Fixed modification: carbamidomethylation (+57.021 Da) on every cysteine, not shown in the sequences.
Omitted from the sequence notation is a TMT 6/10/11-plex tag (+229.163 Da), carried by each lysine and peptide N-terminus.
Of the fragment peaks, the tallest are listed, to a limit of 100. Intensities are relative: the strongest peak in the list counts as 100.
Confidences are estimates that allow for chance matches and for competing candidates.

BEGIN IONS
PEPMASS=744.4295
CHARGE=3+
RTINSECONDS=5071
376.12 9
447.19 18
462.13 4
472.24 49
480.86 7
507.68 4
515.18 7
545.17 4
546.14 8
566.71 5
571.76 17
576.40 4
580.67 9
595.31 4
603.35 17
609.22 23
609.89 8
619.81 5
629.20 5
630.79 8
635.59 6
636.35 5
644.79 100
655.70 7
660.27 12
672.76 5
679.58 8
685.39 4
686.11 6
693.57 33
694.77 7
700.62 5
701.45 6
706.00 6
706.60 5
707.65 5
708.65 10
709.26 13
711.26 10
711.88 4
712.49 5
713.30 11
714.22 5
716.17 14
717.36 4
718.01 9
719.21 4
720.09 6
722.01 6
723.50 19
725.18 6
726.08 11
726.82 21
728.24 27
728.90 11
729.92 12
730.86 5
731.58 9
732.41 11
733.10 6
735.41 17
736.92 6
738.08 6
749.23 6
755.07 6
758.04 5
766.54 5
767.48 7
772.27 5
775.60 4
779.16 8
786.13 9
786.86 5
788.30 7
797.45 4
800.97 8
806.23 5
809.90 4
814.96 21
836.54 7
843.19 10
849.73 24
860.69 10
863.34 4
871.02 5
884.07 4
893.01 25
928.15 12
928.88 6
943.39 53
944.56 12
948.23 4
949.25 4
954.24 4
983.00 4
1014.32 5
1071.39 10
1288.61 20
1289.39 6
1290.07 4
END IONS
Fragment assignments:
y1 376.12
y2 447.19
y7++ 472.24
y8++ 507.68
b8-H2O++ 571.76
b8++ 580.67
y4 603.35
b9++ 609.22
b10++ 644.79
y5 660.27
b11++ 693.57
b13++ 814.96
y15++ 863.34
b15++ 893.01
y7 943.39
y7 isotope 944.56
y9 1071.39
b10 1288.61
Top candidate: YIHAFVSLGAPWGGVAK [99%]
Mods: only the fixed ones | Molecular formula: C102[13C]8H165N23[15N]2O24 | Monoisotopic mass: 2230.2668 Da | Mass error: -0.1 ppm | Matched intensity: 42% | Cleavages seen: 9 of 16 | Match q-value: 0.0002 | Observed mass: 2230.267 Da | Residues the ladder does not order: Y1-I2, H3-L8, G14-V15

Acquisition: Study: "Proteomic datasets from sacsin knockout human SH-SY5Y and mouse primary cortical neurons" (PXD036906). The analysed material came from Mus musculus. Digestion protease: trypsin. Fragmentation was done with CID. The fragment scans are low resolution (about ±0.5 m/z).